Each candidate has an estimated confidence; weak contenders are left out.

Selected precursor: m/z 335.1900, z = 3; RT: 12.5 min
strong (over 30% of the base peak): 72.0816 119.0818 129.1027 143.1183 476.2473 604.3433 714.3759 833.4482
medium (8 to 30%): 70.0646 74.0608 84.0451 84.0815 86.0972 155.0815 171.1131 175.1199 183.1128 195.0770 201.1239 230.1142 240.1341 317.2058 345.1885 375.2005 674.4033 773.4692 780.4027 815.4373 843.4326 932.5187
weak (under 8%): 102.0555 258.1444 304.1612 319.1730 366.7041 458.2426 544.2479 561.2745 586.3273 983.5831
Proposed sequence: AVTQKTAER
Estimated confidence: near certain, 99%
Modified residues: none
Formula: C41H74N14O15
Calculated monoisotopic mass: 1002.5458 Da
Precursor mass error: +2.3 ppm
Explained intensity: 67%
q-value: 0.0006
Source protein: Exocyst complex component 7 (EXOC7, Q9UPT5)
Residues: 598-606
Species: Homo sapiens
Order taken from the database: none
Annotated peaks: 143.1183 a2; 604.3433 y5; 72.0816 immonium V; 833.4482 y7; 476.2473 y4; 84.0815 immonium K-17; 74.0608 immonium T; 230.1142 y4-17^2+; 175.1199 y1; 84.0451 immonium E-18; 171.1131 b2; 815.4373 y7-18; 375.2005 y3; 932.5187 y8; 201.1239 int VT; 183.1128 int VT-18; 102.0555 immonium E; 366.7041 y6^2+; 304.1612 y2; 586.3273 y5-18

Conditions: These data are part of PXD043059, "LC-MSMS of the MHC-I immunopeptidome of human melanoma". Sample origin: Homo sapiens. Sample conditions: extract: MHC class I immunoprecipitated peptides. Take into account that no protease digestion was applied to these peptides. Instrument | orbitrap.